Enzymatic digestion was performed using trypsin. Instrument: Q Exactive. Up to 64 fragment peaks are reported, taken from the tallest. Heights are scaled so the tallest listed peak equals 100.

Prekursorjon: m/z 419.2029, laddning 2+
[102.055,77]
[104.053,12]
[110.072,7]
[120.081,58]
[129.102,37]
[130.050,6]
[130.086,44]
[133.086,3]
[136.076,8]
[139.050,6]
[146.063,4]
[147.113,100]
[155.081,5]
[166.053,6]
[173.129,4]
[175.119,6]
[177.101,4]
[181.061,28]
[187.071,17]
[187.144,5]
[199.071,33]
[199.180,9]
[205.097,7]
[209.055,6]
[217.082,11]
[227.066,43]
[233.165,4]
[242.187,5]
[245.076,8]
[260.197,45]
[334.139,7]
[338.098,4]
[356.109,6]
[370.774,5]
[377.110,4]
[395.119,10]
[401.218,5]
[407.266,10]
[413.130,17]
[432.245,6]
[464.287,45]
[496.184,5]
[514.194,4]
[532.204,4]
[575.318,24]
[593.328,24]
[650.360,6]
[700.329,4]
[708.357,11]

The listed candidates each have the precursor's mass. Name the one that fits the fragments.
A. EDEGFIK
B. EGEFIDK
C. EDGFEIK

Candidate A, EDEGFIK. Ion types: b and y; matched: 7 for A, 3 for B and 5 for C.

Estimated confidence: 0.99
Assignments: {"a1": 102.055, "imm. F": 120.081, "y1-H2O": 129.102, "y1-NH3": 130.086, "y1": 147.113, "internal GF-CO": 177.101, "internal EG": 187.071, "internal GF": 205.097, "a2": 217.082, "b2-H2O": 227.066, "y2-H2O": 242.187, "b2": 245.076, "y2": 260.197, "internal EGF": 334.139, "b3-H2O": 356.109, "y3": 407.266, "b4-H2O": 413.130, "y4": 464.287, "y5-H2O": 575.318, "y5": 593.328, "y6": 708.357}